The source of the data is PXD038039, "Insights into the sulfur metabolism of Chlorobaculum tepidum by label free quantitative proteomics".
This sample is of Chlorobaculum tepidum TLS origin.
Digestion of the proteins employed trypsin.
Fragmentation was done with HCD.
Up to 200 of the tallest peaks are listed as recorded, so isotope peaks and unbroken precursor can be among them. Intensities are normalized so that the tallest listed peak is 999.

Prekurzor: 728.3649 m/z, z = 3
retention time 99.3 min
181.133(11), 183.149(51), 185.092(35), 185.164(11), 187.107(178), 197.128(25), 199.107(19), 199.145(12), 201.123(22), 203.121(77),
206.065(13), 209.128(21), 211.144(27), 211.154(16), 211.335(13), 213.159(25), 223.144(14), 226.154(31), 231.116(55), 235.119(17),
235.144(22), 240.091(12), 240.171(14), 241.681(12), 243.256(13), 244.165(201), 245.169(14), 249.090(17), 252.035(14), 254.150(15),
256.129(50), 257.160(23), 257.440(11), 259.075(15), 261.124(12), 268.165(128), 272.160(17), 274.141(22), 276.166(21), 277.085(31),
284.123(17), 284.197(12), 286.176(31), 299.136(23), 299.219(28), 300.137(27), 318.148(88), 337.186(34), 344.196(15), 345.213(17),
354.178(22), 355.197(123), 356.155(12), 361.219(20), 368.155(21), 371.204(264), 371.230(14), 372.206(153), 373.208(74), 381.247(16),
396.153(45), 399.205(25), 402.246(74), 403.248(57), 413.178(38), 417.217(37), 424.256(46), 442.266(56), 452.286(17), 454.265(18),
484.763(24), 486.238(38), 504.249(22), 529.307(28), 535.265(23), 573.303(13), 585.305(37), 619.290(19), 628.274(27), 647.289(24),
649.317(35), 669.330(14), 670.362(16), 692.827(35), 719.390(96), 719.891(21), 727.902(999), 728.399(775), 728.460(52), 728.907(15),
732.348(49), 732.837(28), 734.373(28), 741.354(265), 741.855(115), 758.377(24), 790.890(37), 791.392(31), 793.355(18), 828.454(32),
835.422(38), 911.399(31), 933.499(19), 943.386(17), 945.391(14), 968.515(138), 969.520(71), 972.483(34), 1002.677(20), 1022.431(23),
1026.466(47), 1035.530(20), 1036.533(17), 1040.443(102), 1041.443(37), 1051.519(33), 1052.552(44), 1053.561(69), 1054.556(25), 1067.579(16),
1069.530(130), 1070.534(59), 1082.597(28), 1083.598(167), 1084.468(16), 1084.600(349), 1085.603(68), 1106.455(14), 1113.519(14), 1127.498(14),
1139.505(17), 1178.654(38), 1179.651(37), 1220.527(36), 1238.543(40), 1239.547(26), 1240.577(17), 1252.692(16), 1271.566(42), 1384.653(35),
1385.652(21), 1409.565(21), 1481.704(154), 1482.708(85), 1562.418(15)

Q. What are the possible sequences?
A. VSVSVMVPSGGNPHTYEPTPK - 99%

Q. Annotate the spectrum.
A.
187.11  b2
226.15  y2-18
244.17  y2
245.17  y2 iso1
256.13  int(SVS-18)
268.17  b3-18
274.14  int(SVS)
286.18  b3
299.14  int(PSGG)
300.14  int(SVM-18)
318.15  int(SVM)
345.21  y3
355.20  b4-18
373.21  int(SVSV)
413.18  int(PSGGN)
417.22  int(VSVM)
424.26  y4-18
442.27  y4
454.27  b5-18
535.27  y9^2
585.31  b6-18
628.27  int(PHTYE)
649.32  y12^2
692.83  y13^2
732.35  y14-18^2
732.84  y14-17^2
734.37  y6
741.35  y14^2
741.86  y14^2 iso1
790.89  y15^2
791.39  y15^2 iso1
835.42  y7
972.48  y8
1051.52  y9-18
1069.53  y9
1070.53  y9 iso1
1240.58  y11
1384.65  y13
1385.65  y13 iso1
1481.70  y14
1482.71  y14 iso1

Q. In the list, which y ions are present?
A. y2, y3, y4, y6, y7, y8, y9, y11, y12, y13, y14 and y15.